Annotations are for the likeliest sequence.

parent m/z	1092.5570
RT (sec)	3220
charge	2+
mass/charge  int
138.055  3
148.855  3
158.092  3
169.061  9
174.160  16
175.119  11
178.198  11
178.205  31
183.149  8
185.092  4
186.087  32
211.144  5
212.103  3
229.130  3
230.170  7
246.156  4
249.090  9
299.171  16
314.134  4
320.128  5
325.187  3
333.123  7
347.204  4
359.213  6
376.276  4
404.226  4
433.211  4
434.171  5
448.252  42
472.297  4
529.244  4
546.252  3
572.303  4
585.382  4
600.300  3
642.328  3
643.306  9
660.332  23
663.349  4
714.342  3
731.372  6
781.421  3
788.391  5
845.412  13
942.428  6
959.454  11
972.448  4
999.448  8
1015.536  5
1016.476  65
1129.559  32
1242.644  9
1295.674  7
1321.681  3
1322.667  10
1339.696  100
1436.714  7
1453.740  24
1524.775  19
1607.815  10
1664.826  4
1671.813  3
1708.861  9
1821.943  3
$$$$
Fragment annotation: a2 = 158.092 | b2-NH3 = 169.061 | y1 = 175.119 | internal PI-CO = 183.149 | b2 = 186.087 | internal PI = 211.144 | internal NP = 212.103 | y2-NH3 = 229.130 | y2 = 246.156 | internal TM[+15.9949] = 249.090 | b3 = 299.171 | internal PDT = 314.134 | internal TM[+15.9949]A = 320.128 | internal NPI = 325.187 | internal M[+15.9949]AN = 333.123 | y3 = 347.204 | internal LTM[+15.9949]A = 433.211 | internal TM[+15.9949]AN = 434.171 | y4 = 448.252 | y5-NH3 = 546.252 | b6-H2O = 642.328 | b6-NH3 = 643.306 | b6 = 660.332 | b7-NH3 = 714.342 | b7 = 731.372 | b8-CH4SO = 781.421 | y8 = 788.391 | b8 = 845.412 | y10-NH3 = 942.428 | y10 = 959.454 | y11-NH3 = 999.448 | y11 = 1016.476 | y12 = 1129.559 | y13 = 1242.644 | b13-H2O = 1321.681 | b13-NH3 = 1322.667 | b13 = 1339.696 | b15-NH3 = 1436.714 | b15 = 1453.740 | b16 = 1524.775 | y17-CH4SO = 1607.815 | y17 = 1671.813 | y18-CH4SO = 1708.861 | y19-CH4SO = 1821.943
Top candidate: GQILTM[+15.9949]ANPIIGNGGAPDTTAR
Probability: 0.99
Lower-ranked matches: nothing close
Modified residues: oxidation on M6; Chemical formula: C91H154N28O32S; Precursor error: -0.5 ppm; Share of listed intensity explained: 81%; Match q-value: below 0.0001; Order not fixed by the main ion series: G1-Q2, L4-T5, P17-D18

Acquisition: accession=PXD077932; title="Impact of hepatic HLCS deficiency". This sample is of Mus musculus origin. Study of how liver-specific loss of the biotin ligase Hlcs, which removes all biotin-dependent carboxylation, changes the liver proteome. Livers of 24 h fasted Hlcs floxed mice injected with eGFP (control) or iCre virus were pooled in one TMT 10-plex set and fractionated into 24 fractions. Sample details: run type: fraction series; material: liver; genotype: Hlcs floxed; time: 24 h fasted; tmt mix: eGFP-injected control and iCre-injected Hlcs liver knockout; fraction: 15. Digestion: trypsin. The fragmentation method was HCD, and the measurements were made on Orbitrap Fusion Lumos.